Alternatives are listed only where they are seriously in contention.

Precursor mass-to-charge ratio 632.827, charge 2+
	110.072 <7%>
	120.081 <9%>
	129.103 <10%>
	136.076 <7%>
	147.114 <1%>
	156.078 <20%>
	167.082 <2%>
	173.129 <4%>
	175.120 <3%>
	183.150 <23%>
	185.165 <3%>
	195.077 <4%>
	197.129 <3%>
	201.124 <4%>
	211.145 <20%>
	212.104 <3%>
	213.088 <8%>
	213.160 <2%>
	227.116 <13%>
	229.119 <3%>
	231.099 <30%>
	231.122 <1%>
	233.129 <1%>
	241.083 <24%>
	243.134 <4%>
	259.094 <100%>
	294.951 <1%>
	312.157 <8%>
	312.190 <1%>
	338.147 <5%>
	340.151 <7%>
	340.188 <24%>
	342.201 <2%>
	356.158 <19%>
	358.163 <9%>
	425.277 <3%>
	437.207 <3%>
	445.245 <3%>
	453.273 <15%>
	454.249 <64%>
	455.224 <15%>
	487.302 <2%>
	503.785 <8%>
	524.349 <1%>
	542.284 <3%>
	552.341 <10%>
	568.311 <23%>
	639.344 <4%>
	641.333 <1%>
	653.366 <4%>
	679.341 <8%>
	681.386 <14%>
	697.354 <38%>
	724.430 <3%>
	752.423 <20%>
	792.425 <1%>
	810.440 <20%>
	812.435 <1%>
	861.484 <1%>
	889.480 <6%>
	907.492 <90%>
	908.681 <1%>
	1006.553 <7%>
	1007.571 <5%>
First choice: EEVPLELVEAH (prob. 0.99)
Molecular formula: C56H89N13O20 | Calculated mass: 1263.6347 Da | Cleavages seen: 8 of 10 | Observed mass: 1263.639 Da
Labelled peaks:
156.078,y1
227.116,y2
356.158,y3
455.224,y4
568.311,y5
697.354,y6
907.492,y8
454.249,y8++
1006.553,y9
503.785,y9++
259.094,b2
358.163,b3
338.147,y3-H2O
889.480,y8-H2O
445.245,y8-H2O++
241.083,b2-H2O
340.151,b3-H2O
437.207,b4-H2O
792.425,b7-H2O
231.099,a2
183.150,int. PL-CO
185.165,int. LV-CO
197.129,int. VP
201.124,int. EV-CO
211.145,int. PL
213.160,int. LV
229.119,int. EV
243.134,int. LE
340.188,int. PLE
342.201,int. ELV
453.273,int. PLEL
552.341,int. PLELV
681.386,int. PLELVE
110.072,Imm-H

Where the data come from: The sample is from Homo sapiens. Fragmentation type: HCD.